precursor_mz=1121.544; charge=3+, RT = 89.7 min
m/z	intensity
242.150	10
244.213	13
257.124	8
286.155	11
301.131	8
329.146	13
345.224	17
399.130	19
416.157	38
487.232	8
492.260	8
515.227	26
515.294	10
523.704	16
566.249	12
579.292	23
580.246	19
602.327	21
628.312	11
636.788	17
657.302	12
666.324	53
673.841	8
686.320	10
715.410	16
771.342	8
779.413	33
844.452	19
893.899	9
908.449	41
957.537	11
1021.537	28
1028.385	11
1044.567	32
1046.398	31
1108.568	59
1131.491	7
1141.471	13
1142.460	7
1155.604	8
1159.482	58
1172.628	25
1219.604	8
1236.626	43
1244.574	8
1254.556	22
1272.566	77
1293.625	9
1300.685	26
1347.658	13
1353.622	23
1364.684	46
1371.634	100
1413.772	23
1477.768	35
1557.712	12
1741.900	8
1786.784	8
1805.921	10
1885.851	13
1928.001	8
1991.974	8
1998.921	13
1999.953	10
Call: EGYHGLNC[+57.0215]DIIVWNDVLQQSLELSSM[+15.9949]GIR, 0.99
PTMs: carbamidomethylation on C8 and oxidation on M26 | Theoretical neutral mass: 3361.6071 Da | Backbone bonds with an ion: 19 of 28 | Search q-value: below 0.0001 | Source protein: Aspartate--ammonia ligase, putative (EHI_148470, C4LT17) | Residues whose order the peaks leave open: E1-L6, C8-D9, N14-D15, G27-R29
Explained peaks: 1371.634 (b12), 1272.566 (b11), 1108.568 (y10), 1159.482 (b10), 666.324 (y6), 1364.684 (y12), 1236.626 (y11), 908.449 (y8), 416.157 (int WND), 1477.768 (y13), 779.413 (y7), 1044.567 (y10-64), 1046.398 (b9), 1021.537 (y9), 1300.685 (y12-64), 515.227 (int VWND), 1172.628 (y11-64), 579.292 (y5), 1353.622 (b12-18), 1413.772 (y13-64), 1254.556 (b11-18), 602.327 (y6-64), 844.452 (y8-64), 580.246 (b10^2), 636.788 (b11^2), 345.224 (y3), 523.704 (b9^2), 715.410 (y7-64), 1141.471 (b10-18), 1347.658 (y12-17), 329.146 (int NDV), 1998.921 (b17), 1885.851 (b16), 1557.712 (b13), 657.302 (b6), 286.155 (int VW), 957.537 (y9-64), 1028.385 (b9-18), 242.150 (int LQ), 686.320 (b12^2), 1805.921 (y16), 515.294 (y5-64), 893.899 (b15^2), 1219.604 (y11-17), 1786.784 (b15), 771.342 (b7), 673.841 (y12-18^2), 1244.574 (a11), 492.260 (y4), 301.131 (int YH), 257.124 (int QQ), 1991.974 (y17), 1741.900 (y16-64), 1142.460 (b10-17), 1131.491 (a10)

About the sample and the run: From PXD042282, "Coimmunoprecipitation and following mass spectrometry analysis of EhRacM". Sample: Entamoeba histolytica HM-1:IMSS. Sample conditions: strain: HM-1:IMSS; material: trophozoites; genotype: empty vector (pEhEx-HA mock); treatment: DSP crosslinking; medium: BIS medium; extract: anti-HA co-immunoprecipitation eluate. Enzyme used for proteolysis: trypsin. MS/MS acquired on Orbitrap Fusion Lumos.